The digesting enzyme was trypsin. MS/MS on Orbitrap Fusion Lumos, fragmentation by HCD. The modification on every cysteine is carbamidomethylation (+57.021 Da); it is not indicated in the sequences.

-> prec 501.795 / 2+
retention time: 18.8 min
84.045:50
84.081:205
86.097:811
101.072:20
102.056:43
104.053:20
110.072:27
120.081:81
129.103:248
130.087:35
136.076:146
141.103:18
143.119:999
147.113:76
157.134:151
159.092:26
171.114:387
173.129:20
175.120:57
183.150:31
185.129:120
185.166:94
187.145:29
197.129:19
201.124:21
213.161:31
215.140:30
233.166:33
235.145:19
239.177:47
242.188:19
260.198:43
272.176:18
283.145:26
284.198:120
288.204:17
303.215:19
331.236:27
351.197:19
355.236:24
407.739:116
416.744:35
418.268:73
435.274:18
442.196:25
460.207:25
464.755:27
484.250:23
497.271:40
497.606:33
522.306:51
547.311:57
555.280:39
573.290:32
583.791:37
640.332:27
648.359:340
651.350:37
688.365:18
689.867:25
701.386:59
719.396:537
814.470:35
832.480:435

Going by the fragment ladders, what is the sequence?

The precursor, m/z 501.795 with charge state 2+, has neutral mass 1001.575 Da.

y ions, from the C-terminus, starting at water plus a proton (19.018):
y1 147.113: +128.095 = K
y2 260.198: +113.085 = L/I
y3 331.236: +71.038 = A
y4 418.268: +87.032 = S
y5 547.311: +129.043 = E
y6 648.359: +101.048 = T
y7 719.396: +71.037 = A
y8 832.480: +113.084 = L/I
The gap from the last y ion to the whole peptide (MH+) is 170.10, which corresponds to a gap that fits A + V, or G + L/I (order open)

b series, read from the N-terminus, starting from a proton (1.007):
b2 171.114: +170.107 = a gap that fits A + V, or G + L/I (order open)
b3 284.198: +113.084 = L/I
b4 355.236: +71.038 = A

Result: <170.107>LATESALK, incomplete where a mass is shown. Mass does not tell L from I, so L stands for either.

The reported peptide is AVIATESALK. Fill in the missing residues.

170.107: AV, 170.106 by calculation
The whole peptide comes to 1001.576 Da, against 1001.575 measured.

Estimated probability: 99%
Interpreted peaks: 84.045 = immonium E-H2O; 84.081 = immonium K-NH3; 86.097 = immonium L/I; 102.056 = immonium E; 129.103 = y(1)-H2O; 130.087 = y(1)-NH3; 143.119 = a(2); 147.113 = y(1); 157.134 = int IA-CO; 171.114 = b(2); 185.129 = int IA; 185.166 = int VI-CO; 213.161 = int VI; 242.188 = y(2)-H2O; 260.198 = y(2); 284.198 = b(3); 331.236 = y(3); 351.197 = y(7)-H2O++; 355.236 = b(4); 407.739 = y(8)-H2O++; 416.744 = y(8)++; 418.268 = y(4); 547.311 = y(5); 648.359 = y(6); 701.386 = y(7)-H2O; 719.396 = y(7); 814.470 = y(8)-H2O; 832.480 = y(8)